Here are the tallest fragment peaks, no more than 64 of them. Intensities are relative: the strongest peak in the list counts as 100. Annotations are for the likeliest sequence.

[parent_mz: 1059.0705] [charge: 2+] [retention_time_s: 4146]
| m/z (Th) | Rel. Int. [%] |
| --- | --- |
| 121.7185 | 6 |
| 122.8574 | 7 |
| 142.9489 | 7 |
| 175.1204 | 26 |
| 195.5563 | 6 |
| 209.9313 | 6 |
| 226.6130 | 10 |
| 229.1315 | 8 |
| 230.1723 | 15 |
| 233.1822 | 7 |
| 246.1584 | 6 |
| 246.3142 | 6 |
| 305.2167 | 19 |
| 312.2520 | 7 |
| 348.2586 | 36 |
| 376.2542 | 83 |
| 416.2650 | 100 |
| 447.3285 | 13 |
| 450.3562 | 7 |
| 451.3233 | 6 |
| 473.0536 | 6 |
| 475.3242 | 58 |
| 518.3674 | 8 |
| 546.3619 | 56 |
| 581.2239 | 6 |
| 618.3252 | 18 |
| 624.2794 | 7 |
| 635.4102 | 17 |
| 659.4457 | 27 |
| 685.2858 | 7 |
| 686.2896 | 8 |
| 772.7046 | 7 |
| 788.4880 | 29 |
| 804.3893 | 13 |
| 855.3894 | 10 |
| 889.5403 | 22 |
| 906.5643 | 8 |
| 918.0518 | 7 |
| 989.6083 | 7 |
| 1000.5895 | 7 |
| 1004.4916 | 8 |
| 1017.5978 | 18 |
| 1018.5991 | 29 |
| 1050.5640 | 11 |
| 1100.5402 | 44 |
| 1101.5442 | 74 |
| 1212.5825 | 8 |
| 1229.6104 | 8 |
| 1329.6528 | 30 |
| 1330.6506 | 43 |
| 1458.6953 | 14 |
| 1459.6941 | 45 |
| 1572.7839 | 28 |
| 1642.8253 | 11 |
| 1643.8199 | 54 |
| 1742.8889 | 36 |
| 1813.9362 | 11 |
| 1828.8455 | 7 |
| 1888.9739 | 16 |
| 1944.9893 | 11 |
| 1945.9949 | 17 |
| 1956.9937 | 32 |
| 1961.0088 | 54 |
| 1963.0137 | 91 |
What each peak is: y1 +R (175.1204), y2 +A (246.1584), y4 +AV (416.2650), y6 +SD (618.3252), y8 +GE (804.3893), y11 +PAQ (1100.5402), y13 +TQ (1329.6528), y14 +E (1458.6953), y16 +AI (1642.8253), b1 +[TMTpro]-A (376.2542), b2 +V (475.3242), b3 +A (546.3619), b4 +I (659.4457), b5 +E (788.4880), b6 +T (889.5403), b7 +Q (1017.5978), y2-NH3 (229.1315), a1 (348.2586), a2 (447.3285), a3 (518.3674), a7 (989.6083), prec-NH3(2+) (1050.5640), tag ion (305.2167), y13 13C (1330.6506)
Possible peptides:
#1 [TMTpro]-AVAIETQPAQGESDAVAR | 99%
Modifications: a TMTpro tag on the N-terminus | Bonds covered: 12 of 17 | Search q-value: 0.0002 | Protein: Microtubule-associated protein 6 (Map6, Q7TSJ2) | Protein's organism: Mus musculus

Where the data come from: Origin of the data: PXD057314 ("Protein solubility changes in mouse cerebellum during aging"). Material from Mus musculus was analysed. Digestion enzyme: trypsin. Fragmentation by HCD; spectra measured on Orbitrap Exploris 480.